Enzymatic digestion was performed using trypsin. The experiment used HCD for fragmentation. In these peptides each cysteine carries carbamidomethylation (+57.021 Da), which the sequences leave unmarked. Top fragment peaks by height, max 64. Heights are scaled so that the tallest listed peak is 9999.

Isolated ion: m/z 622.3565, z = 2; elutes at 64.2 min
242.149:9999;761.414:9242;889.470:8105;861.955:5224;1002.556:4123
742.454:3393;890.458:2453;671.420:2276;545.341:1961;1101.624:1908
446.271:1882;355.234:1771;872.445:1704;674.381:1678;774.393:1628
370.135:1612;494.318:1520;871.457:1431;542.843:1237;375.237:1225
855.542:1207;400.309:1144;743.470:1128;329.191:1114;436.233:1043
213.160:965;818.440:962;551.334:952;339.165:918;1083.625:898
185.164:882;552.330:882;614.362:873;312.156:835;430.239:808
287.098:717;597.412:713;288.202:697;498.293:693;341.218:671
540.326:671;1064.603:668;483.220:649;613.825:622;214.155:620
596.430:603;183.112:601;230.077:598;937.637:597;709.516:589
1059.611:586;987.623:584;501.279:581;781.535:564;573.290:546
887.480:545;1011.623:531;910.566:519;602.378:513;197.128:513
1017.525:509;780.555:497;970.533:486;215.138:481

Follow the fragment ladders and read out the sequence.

From precursor m/z 622.3565 and charge 2+, the neutral mass comes to 1242.698 Da.

y-ion ladder, read starting at the C-terminus, from H2O plus a proton (19.018):
y2 288.202: +269.184 = maybe L/I + R; order not shown
y3 375.237: +87.035 = S
y4 446.271: +71.034 = A
y5 545.341: +99.070 = V
y6 674.381: +129.040 = E
y7 761.414: +87.033 = S
y8 889.470: +128.056 = Q
y9 1002.556: +113.086 = L/I
y10 1101.624: +99.068 = V
The last y ion falls 142.08 short of MH+, which corresponds to tentatively A + A

b ladder, read from the N-terminal end, beginning with a proton (1.007):
b2 242.149: +241.142 = maybe L/I + Q; order not shown
b3 355.234: +113.085 = L/I

Reading, N- to C-terminus: <gap 142.08>VLQSEVAS<gap 269.184> (unresolved stretches are given as masses). L stands for leucine or isoleucine, which have the same mass.

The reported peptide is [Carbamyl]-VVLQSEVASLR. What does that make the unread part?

[Carbamyl]-V accounts for the 142.08 gap (calc. 142.074).
LR accounts for the 269.184 gap (calc. 269.185).
Whole peptide: calculated 1242.693 Da, measured 1242.698.

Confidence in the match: 0.99
Interpreted peaks: 288.202 y2 +LR, 375.237 y3 +S, 446.271 y4 +A, 545.341 y5 +V, 674.381 y6 +E, 761.414 y7 +S, 889.470 y8 +Q, 1002.556 y9 +L, 1101.624 y10 +V, 242.149 b2 +[Carbamyl]-VV, 355.234 b3 +L, 871.457 y8-18, 872.445 y8-17, 436.233 y8-18(2+), 214.155 a2, 185.164 internal VL-28, 213.160 internal VL, 341.218 internal VLQ